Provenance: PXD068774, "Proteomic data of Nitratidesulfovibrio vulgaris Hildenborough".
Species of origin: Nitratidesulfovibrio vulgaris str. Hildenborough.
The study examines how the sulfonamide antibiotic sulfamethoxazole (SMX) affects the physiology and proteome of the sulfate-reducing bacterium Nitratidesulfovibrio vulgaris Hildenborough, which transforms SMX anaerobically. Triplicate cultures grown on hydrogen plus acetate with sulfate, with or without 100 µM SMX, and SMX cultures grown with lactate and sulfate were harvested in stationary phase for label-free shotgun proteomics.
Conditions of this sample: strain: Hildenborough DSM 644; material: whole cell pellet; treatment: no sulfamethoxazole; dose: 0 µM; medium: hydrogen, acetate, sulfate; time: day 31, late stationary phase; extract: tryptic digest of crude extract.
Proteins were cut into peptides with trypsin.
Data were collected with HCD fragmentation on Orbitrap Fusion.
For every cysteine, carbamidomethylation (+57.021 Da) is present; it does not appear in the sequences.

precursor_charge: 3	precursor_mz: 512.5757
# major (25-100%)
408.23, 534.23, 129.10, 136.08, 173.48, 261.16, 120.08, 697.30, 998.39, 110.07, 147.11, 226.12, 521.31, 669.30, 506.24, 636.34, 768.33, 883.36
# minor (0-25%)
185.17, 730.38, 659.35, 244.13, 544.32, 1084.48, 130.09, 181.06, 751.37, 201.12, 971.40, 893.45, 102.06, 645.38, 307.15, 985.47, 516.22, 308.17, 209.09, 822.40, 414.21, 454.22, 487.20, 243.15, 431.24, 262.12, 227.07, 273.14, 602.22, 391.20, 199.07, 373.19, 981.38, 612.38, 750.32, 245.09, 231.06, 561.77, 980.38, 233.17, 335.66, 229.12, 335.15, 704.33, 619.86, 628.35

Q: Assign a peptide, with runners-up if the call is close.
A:
- ENGLHYADDLFNK: secure

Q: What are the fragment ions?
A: 102.06 (a1), 110.07 (imm(H)), 120.08 (imm(F)), 129.10 (y1-H2O), 130.09 (y1-NH3), 136.08 (imm(Y)), 147.11 (y1), 201.12 (DL-CO internal), 227.07 (b2-NH3), 229.12 (DL internal), 231.06 (DD internal), 243.15 (y2-H2O), 244.13 (y2-NH3), 261.16 (y2), 262.12 (FN internal), 308.17 (GLH internal), 391.20 (y3-NH3), 408.23 (y3), 487.20 (HYAD internal), 521.31 (y4), 534.23 (b5-NH3), 561.77 (y9++), 636.34 (y5), 697.30 (b6-NH3), 751.37 (y6), 768.33 (b7-NH3), 822.40 (y7), 883.36 (b8-NH3), 985.47 (y8), 998.39 (b9-NH3)